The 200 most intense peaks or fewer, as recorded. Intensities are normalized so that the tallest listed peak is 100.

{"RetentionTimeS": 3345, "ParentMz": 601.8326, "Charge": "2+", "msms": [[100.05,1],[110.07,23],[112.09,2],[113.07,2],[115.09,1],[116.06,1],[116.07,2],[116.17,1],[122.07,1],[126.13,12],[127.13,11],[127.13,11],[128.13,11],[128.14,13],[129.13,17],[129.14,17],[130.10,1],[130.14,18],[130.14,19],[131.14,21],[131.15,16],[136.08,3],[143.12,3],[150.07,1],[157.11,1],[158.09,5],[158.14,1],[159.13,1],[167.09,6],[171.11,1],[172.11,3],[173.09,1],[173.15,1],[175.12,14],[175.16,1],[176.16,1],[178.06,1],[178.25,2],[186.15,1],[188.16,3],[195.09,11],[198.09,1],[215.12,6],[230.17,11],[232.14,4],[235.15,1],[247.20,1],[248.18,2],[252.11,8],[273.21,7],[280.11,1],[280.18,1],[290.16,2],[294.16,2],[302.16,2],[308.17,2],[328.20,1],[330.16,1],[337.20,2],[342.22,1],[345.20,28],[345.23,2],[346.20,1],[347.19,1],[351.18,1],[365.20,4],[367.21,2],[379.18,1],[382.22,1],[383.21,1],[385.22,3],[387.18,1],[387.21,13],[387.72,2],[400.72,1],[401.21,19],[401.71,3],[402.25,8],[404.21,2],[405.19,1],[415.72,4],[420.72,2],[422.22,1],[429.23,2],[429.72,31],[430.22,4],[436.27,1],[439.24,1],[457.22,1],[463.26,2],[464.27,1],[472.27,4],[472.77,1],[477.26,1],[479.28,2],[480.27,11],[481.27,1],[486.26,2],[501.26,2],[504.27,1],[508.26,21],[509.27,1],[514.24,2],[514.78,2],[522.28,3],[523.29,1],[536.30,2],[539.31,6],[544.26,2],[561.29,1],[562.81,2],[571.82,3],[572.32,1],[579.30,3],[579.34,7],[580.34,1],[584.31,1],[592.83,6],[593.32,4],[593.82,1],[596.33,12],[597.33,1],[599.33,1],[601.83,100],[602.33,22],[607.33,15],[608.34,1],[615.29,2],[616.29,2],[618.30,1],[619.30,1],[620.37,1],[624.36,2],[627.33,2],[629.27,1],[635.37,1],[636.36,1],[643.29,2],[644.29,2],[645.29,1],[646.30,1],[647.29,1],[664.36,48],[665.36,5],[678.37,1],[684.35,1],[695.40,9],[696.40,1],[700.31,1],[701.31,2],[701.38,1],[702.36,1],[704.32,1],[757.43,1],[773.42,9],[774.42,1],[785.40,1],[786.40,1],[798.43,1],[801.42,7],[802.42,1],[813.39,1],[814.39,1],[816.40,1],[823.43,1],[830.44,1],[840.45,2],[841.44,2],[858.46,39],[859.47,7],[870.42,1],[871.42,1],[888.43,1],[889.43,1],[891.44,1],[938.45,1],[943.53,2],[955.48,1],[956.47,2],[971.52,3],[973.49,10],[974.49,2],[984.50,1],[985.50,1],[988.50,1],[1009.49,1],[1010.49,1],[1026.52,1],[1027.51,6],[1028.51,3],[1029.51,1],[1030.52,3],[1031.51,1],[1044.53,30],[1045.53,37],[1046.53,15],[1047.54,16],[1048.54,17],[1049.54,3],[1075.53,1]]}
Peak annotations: {"175.12": "y1 +R", "232.14": "y2 +G", "345.23": "y3 +I", "402.25": "y4 +G", "539.31": "y5 +H", "596.33": "y6 +G", "695.40": "y7 +V", "858.46": "y8 +Y", "345.20": "b1 +(+229.16)-D", "508.26": "b2 +Y", "607.33": "b3 +V", "664.36": "b4 +G", "801.42": "b5 +H", "401.21": "b5 2+", "429.72": "b6 2+ +G", "971.52": "b7 +I", "486.26": "b7 2+", "514.78": "b8 2+ +G", "157.11": "y1-H2O", "158.09": "y1-NH3", "215.12": "y2-NH3", "328.20": "y3-NH3", "385.22": "y4-NH3", "522.28": "y5-NH3", "579.30": "y6-NH3", "678.37": "y7-NH3", "841.44": "y8-NH3", "420.72": "b6-H2O 2+", "477.26": "b7-H2O 2+", "480.27": "a2", "579.34": "a3", "636.36": "a4", "773.42": "a5", "943.53": "a7", "592.83": "precursor-H2O 2+", "593.32": "precursor-NH3 2+", "601.83": "precursor 2+", "143.12": "internal-GI-CO", "167.09": "internal-GH-CO", "171.11": "internal-GI", "195.09": "internal-GH", "252.11": "internal-GHG", "294.16": "internal-VGH", "308.17": "internal-HGI", "351.18": "internal-VGHG", "365.20": "internal-GHGI", "457.22": "internal-YVGH", "110.07": "imm. H", "112.09": "imm. R-NH3", "136.08": "imm. Y", "230.17": "whole tag", "126.13": "reporter", "127.13": "reporter", "127.13": "reporter", "128.13": "reporter", "128.14": "reporter", "129.13": "reporter", "129.14": "reporter", "130.14": "reporter", "130.14": "reporter", "131.14": "reporter", "131.15": "reporter", "346.20": "b1 13C", "401.71": "b5 2+ 13C", "430.22": "b6 2+ 13C", "481.27": "a2 13C", "509.27": "b2 13C", "523.29": "y5-NH3 13C", "580.34": "a3 13C", "593.82": "precursor-NH3 2+ 13C", "597.33": "y6 13C", "602.33": "precursor 2+ 13C", "608.34": "b3 13C", "665.36": "b4 13C", "696.40": "y7 13C", "774.42": "a5 13C", "802.42": "b5 13C", "859.47": "y8 13C"}
What it could be:
#1 (+229.16)-DYVGHGIGR (confident)
Molecular formula: C50[13C]4H84N15[15N]O15; Mass error: +8.3 ppm; Cleavages seen: 8 of 8; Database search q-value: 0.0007; Organism: Desulfitobacterium hafniense; Observed mass: 1201.651 Da; Residues whose order the peaks leave open: none

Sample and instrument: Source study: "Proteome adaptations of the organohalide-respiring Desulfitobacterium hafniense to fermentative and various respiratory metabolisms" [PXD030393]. The sample material stems from Desulfitobacterium hafniense DCB-2. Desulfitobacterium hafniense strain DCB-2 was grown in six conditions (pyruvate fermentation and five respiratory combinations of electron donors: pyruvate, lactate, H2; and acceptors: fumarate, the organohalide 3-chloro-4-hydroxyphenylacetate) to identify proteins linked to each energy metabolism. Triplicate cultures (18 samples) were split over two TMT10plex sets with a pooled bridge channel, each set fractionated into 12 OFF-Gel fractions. Recorded for this sample: strain: DCB-2; material: cells; extract: OFF-Gel peptide fraction; fraction: 10. Protein digestion was performed with trypsin. Tandem mass spectra were obtained on Orbitrap Fusion Lumos by means of HCD fragmentation.